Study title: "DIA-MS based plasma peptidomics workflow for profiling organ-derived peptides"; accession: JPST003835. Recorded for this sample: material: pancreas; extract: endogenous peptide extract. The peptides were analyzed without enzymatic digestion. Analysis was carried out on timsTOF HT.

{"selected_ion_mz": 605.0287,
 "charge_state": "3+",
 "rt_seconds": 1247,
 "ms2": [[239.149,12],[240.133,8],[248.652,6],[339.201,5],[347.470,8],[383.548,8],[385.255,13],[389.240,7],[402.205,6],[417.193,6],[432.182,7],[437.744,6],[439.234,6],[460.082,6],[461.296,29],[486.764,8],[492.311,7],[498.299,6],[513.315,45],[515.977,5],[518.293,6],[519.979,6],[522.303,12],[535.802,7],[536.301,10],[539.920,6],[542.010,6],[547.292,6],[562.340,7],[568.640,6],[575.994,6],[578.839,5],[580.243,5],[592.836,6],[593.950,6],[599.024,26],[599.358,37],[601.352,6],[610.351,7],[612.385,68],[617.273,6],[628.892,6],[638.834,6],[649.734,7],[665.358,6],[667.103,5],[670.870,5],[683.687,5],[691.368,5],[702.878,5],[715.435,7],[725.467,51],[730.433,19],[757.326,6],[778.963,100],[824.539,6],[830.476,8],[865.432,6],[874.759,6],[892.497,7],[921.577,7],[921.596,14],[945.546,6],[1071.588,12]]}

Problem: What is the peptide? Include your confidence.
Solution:
1. QKPPKEPSPVLVQPLR (0.99)

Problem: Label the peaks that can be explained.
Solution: 239.149 (b2-H2O); 240.133 (b2-NH3); 248.652 (y4-NH3²⁺); 339.201 (int(QPL)); 385.255 (y3); 437.744 (b8-H2O²⁺); 461.296 (y8²⁺); 486.764 (b9-NH3²⁺); 513.315 (y4); 535.802 (b10-H2O²⁺); 536.301 (b10-NH3²⁺); 562.340 (b5-NH3); 592.836 (b11-NH3²⁺); 599.024 (prec-H2O³⁺); 599.358 (prec-NH3³⁺); 601.352 (b11²⁺); 612.385 (y5); 691.368 (b6-NH3); 725.467 (y6); 730.433 (y13²⁺); 778.963 (y14²⁺); 824.539 (y7); 892.497 (b8); 921.596 (y8); 1071.588 (b10-NH3)

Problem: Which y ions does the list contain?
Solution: y3, y4, y5, y6, y7, y8, y13 and y14.